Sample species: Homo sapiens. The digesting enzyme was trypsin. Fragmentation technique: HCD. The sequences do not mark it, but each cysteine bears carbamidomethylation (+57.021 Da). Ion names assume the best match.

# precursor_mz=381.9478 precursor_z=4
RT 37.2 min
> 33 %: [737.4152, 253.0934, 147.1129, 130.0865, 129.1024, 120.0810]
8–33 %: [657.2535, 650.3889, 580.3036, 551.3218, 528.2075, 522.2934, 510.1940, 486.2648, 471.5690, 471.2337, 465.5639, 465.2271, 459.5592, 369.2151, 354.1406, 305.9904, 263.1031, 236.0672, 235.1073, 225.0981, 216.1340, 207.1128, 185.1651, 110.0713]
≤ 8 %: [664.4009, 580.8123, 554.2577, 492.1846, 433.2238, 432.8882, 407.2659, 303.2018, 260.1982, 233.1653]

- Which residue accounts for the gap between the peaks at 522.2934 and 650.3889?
  That is a gap of 128.0955, so it matches lysine (K) (residue mass 128.0950).

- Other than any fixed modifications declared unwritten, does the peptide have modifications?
  Nope.

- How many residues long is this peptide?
  Peptide length = 13 residues.

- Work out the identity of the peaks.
  147.1129 is y1 +K, 260.1982 is y2 +L, 407.2659 is y3 +F, 522.2934 is y4 +D, 650.3889 is y5 +K, 737.4152 is y6 +S, 369.2151 is y6++, 486.2648 is y8++ +SF, 580.3036 is y10++ +TS, 432.8882 is y11+++ +H, 471.2337 is y12+++ +D, 554.2577 is b5, 129.1024 is y1-H2O, 130.0865 is y1-NH3, 207.1128 is internal-SF-CO, 216.1340 is internal-SK, 225.0981 is internal-DH-CO, 235.1073 is internal-SF, 253.0934 is internal-DH, 263.1031 is internal-DF, 354.1406 is internal-DHT, 110.0713 is immonium H, 120.0810 is immonium F, 433.2238 is y11+++ M+1, 471.5690 is y12+++ M+1

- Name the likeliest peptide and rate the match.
  LDHTSSFSKDFLK 99%

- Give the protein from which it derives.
  Protein phosphatase Slingshot homolog 1 (SSH1, Q8WYL5), residues 905 to 917.

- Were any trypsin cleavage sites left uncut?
  It contains 1, located after K9.